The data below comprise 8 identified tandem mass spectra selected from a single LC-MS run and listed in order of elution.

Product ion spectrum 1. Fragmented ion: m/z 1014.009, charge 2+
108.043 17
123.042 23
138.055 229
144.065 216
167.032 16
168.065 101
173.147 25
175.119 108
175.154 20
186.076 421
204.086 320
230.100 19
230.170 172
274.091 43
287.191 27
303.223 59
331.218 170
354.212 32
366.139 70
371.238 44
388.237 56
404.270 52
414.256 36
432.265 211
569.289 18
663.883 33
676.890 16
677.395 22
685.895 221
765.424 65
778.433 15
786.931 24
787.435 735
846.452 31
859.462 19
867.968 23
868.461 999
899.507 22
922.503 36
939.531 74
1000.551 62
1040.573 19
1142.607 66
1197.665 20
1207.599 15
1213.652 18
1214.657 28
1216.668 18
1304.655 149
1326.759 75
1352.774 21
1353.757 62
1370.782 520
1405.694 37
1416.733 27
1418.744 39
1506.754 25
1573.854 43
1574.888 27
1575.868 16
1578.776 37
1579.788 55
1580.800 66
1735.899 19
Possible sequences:
1. [TMT6plex]-TTPPTTATPVR with O-linked sugar of composition HexNAc1Hex1NeuAc1 (+656.228 Da); the site is not settled (probable, 90%)
Measured neutral mass: 2026.003 Da
Peak labels:
y1	175.12
y3	371.24
y9	939.53
y10	1040.57
b1	331.22
b2	432.27
b7	899.51
b8	1000.55
y3-NH3	354.21
y9-NH3	922.50
b2-H2O	414.26
a1	303.22
a2	404.27
oxonium HexNAc fragment	138.06
oxonium HexNAc fragment	144.07
oxonium HexNAc-2H2O	168.07
oxonium HexNAc-H2O	186.08
oxonium HexNAc	204.09
oxonium NeuAc-H2O	274.09
oxonium HexHexNAc	366.14
Y0^2+	685.90
Y1^2+	787.44
Y0	1370.78
Y1	1573.85
PPTTAT internal	569.29
whole tag	230.17

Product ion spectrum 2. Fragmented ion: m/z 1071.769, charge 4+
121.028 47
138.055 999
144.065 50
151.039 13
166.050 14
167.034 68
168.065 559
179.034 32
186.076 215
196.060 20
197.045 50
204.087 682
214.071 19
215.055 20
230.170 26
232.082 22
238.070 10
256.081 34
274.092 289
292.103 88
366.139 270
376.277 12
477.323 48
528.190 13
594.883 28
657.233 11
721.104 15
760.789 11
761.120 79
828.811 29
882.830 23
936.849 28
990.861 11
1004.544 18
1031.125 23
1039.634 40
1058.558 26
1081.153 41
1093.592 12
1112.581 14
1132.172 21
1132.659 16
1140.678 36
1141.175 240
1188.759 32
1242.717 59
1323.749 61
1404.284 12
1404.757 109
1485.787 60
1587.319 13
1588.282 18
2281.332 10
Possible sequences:
1. [TMT6plex]-K[TMT6plex]K[TMT6plex]EDALN[Glycan:HexNAc4Hex5NeuAc2]DTK[TMT6plex] picked at isotope +1 (probable, 90%)
From protein: Clusterin (CLU, P25473)
Measured neutral mass: 4283.047 Da (M+1 peak)
Peak labels:
y1	376.28
y2	477.32
b4	1188.76
b4^2+	594.88
oxonium HexNAc fragment	138.06
oxonium HexNAc fragment	144.07
oxonium HexNAc-2H2O	168.07
oxonium HexNAc-H2O	186.08
oxonium HexNAc	204.09
oxonium NeuAc-H2O	274.09
oxonium NeuAc	292.10
oxonium HexHexNAc	366.14
oxonium Hex2HexNAc	528.19
oxonium HexHexNAcNeuAc	657.23
Y1^3+	761.12
Y2^3+	828.81
Y3^3+	882.83
Y4^3+	936.85
Y5^3+	990.86
Y0^2+	1039.63
Y1^2+	1141.18
Y2^2+	1242.72
Y3^2+	1323.75
Y4^2+	1404.76
Y5^2+	1485.79
Y1	2281.33
whole tag	230.17

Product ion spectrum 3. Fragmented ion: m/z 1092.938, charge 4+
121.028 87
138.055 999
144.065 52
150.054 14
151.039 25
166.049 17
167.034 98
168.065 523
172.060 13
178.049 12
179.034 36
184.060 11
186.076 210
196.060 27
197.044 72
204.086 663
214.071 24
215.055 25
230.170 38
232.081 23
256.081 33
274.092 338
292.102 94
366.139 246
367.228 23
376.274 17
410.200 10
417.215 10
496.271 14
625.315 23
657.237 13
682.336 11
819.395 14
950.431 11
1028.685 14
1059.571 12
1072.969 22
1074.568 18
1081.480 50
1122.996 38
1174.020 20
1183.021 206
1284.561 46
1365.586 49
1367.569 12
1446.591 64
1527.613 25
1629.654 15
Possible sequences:
1. [TMT6plex]-HEEGHMLN[Glycan:HexNAc4Hex5NeuAc2]C[Carbamidomethyl]TC[Carbamidomethyl]FGQGR picked at isotope +2 (probable, 90%)
Measured neutral mass: 4367.723 Da (M+2 peak)
Peak labels:
y4	417.22
b1	367.23
b2	496.27
b3	625.32
b4	682.34
b5	819.40
b5^2+	410.20
b6	950.43
oxonium HexNAc fragment	138.06
oxonium HexNAc fragment	144.07
oxonium HexNAc-2H2O	168.07
oxonium HexNAc-H2O	186.08
oxonium HexNAc	204.09
oxonium NeuAc-H2O	274.09
oxonium NeuAc	292.10
oxonium HexHexNAc	366.14
oxonium HexHexNAcNeuAc	657.24
Y0^2+	1081.48
Y1^2+	1183.02
Y2^2+	1284.56
Y3^2+	1365.59
whole tag	230.17

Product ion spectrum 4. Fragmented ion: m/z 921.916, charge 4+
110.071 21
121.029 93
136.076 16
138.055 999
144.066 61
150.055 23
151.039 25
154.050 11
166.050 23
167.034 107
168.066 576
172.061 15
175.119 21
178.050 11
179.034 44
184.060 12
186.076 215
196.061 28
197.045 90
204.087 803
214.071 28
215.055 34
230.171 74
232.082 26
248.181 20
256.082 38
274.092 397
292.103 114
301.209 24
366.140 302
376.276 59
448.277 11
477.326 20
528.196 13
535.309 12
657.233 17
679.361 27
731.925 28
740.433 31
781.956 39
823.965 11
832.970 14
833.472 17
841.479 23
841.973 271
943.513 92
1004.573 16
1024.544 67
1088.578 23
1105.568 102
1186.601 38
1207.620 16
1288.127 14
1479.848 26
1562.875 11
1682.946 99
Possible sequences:
1. [TMT6plex]-AFSGSPN[Glycan:HexNAc4Hex5NeuAc2]LTK[TMT6plex] (probable, 90%)
Measured neutral mass: 3683.635 Da
Peak labels:
y1	376.28
y2	477.33
b1	301.21
b2	448.28
b3	535.31
b5	679.36
oxonium HexNAc fragment	138.06
oxonium HexNAc fragment	144.07
oxonium HexNAc-2H2O	168.07
oxonium HexNAc-H2O	186.08
oxonium HexNAc	204.09
oxonium NeuAc-H2O	274.09
oxonium NeuAc	292.10
oxonium HexHexNAc	366.14
oxonium Hex2HexNAc	528.20
oxonium HexHexNAcNeuAc	657.23
Y0^2+	740.43
Y1^2+	841.97
Y2^2+	943.51
Y3^2+	1024.54
Y4^2+	1105.57
Y5^2+	1186.60
Y0	1479.85
Y1	1682.95
whole tag	230.17

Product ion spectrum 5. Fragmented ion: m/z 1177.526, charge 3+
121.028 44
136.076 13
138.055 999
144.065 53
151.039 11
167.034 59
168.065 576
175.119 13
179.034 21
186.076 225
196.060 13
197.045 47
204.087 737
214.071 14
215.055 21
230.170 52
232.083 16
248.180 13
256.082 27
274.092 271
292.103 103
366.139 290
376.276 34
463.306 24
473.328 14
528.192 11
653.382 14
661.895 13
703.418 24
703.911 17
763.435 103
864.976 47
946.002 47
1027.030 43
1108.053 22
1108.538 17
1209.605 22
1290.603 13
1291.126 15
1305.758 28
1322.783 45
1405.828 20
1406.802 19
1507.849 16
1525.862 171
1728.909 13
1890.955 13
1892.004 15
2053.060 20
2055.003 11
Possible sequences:
1. [TMT6plex]-GVNFNVSK[TMT6plex], glycosylated (about 2206 Da of glycan, composition uncertain), taking the precursor as the M+2 isotope peak (probable, 90%)
Measured neutral mass: 3529.556 Da
Peak labels:
y1	376.28
y2	463.31
oxonium HexNAc fragment	138.06
oxonium HexNAc fragment	144.07
oxonium HexNAc-2H2O	168.07
oxonium HexNAc-H2O	186.08
oxonium HexNAc	204.09
oxonium NeuAc-H2O	274.09
oxonium NeuAc	292.10
oxonium HexHexNAc	366.14
oxonium Hex2HexNAc	528.19
Y0^2+	661.90
Y1^2+	763.44
Y2^2+	864.98
Y3^2+	946.00
Y4^2+	1027.03
Y5^2+	1108.05
Y0	1322.78
Y1	1525.86
Y2	1728.91
Y4	2053.06
whole tag	230.17

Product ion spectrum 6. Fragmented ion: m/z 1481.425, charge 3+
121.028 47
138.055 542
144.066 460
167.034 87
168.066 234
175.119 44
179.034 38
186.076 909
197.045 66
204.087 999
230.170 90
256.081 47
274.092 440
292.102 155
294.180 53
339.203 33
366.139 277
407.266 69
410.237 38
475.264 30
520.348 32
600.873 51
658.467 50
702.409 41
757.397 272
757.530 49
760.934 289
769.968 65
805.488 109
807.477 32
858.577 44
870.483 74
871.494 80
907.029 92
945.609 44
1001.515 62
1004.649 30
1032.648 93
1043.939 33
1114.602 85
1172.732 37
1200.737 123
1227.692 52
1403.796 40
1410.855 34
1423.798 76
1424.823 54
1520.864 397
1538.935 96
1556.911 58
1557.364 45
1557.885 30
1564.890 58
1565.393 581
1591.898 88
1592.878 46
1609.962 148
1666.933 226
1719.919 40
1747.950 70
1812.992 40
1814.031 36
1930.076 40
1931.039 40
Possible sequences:
1. [TMT6plex]-AK[TMT6plex]VTSSPAPIQAPPVILMLPGQSVNR + O-linked sugar of composition HexNAc2Hex2NeuAc2 (+1312.455 Da) (site open) (probable, 90%)
Measured neutral mass: 4441.253 Da
Peak labels:
y1	175.12
y4	475.26
y7	757.40
y8	870.48
y9	1001.52
y10	1114.60
y11	1227.69
y13	1423.80
y14	1520.86
y14^2+	760.93
y15	1591.90
y18	1930.08
b2	658.47
b3	757.53
b4	858.58
b5	945.61
b6	1032.65
b8	1200.74
b8^2+	600.87
b10	1410.86
b11	1538.94
b11^2+	769.97
b12	1609.96
b12^2+	805.49
a6	1004.65
oxonium HexNAc fragment	138.06
oxonium HexNAc fragment	144.07
oxonium HexNAc-2H2O	168.07
oxonium HexNAc-H2O	186.08
oxonium HexNAc	204.09
oxonium NeuAc-H2O	274.09
oxonium NeuAc	292.10
oxonium HexHexNAc	366.14
Y0^3+	1043.94
Y0^2+	1565.39
Y1^2+	1666.93
PPV internal	294.18
PIQ internal	339.20
PPVI internal	407.27
APIQ internal	410.24
PPVIL internal	520.35
whole tag	230.17

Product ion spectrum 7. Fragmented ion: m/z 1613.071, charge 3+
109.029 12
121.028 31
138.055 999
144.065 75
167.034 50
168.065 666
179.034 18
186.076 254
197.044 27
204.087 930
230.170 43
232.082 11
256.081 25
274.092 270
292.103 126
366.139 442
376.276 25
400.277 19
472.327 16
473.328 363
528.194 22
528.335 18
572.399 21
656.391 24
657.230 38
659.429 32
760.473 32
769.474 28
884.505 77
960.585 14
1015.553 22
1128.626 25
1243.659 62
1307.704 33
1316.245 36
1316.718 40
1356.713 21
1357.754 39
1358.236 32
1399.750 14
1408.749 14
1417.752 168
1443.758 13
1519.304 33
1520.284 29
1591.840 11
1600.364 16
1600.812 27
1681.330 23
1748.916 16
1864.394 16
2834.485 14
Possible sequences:
1. [TMT6plex]-GLQQLDMLDLSN[Glycan:HexNAc4Hex5NeuAc2]NSLTSVPK[TMT6plex] picked at isotope +1 (probable, 90%)
Measured neutral mass: 4836.191 Da (M+1 peak)
Peak labels:
y1	376.28
y2	473.33
y3	572.40
y4	659.43
y5	760.47
y7	960.59
b2	400.28
b3	528.34
b4	656.39
b5	769.47
b6	884.51
b7	1015.55
b8	1128.63
b9	1243.66
b11	1443.76
oxonium HexNAc fragment	138.06
oxonium HexNAc fragment	144.07
oxonium HexNAc-2H2O	168.07
oxonium HexNAc-H2O	186.08
oxonium HexNAc	204.09
oxonium NeuAc-H2O	274.09
oxonium NeuAc	292.10
oxonium HexHexNAc	366.14
oxonium Hex2HexNAc	528.19
oxonium HexHexNAcNeuAc	657.23
Y0^2+	1316.25
Y1^2+	1417.75
Y2^2+	1519.30
Y4^2+	1681.33
Y1	2834.49
whole tag	230.17

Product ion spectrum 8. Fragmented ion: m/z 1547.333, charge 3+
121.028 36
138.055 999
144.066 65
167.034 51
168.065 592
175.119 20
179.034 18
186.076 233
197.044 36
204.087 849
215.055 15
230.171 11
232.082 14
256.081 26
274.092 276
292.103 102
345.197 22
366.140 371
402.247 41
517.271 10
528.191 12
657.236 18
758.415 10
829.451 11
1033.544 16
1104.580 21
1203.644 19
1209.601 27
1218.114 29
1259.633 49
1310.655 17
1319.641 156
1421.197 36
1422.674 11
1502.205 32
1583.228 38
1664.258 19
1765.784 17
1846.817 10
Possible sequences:
1. [TMT6plex]-DC[Carbamidomethyl]N[Glycan:HexNAc4Hex5NeuAc2]NSGILEVAGFALQDINR (probable, 90%)
From protein: Histidine-rich glycoprotein (FETUB, A0A8C0NY37)
Measured neutral mass: 4638.977 Da
Peak labels:
y1	175.12
y3	402.25
y4	517.27
y6	758.42
y7	829.45
y9	1033.54
y10	1104.58
y11	1203.64
b1	345.20
oxonium HexNAc fragment	138.06
oxonium HexNAc fragment	144.07
oxonium HexNAc-2H2O	168.07
oxonium HexNAc-H2O	186.08
oxonium HexNAc	204.09
oxonium NeuAc-H2O	274.09
oxonium NeuAc	292.10
oxonium HexHexNAc	366.14
oxonium Hex2HexNAc	528.19
oxonium HexHexNAcNeuAc	657.24
Y0^2+	1218.11
Y1^2+	1319.64
Y2^2+	1421.20
Y3^2+	1502.21
Y5^2+	1664.26
whole tag	230.17

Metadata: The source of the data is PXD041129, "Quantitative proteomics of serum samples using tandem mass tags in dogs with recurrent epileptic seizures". Sample origin: Canis lupus. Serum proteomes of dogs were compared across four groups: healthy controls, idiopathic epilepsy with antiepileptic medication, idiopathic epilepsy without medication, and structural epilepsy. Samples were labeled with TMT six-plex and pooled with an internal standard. Conditions of this sample: material: serum. The digest was prepared with trypsin. Instrument of acquisition: Q Exactive.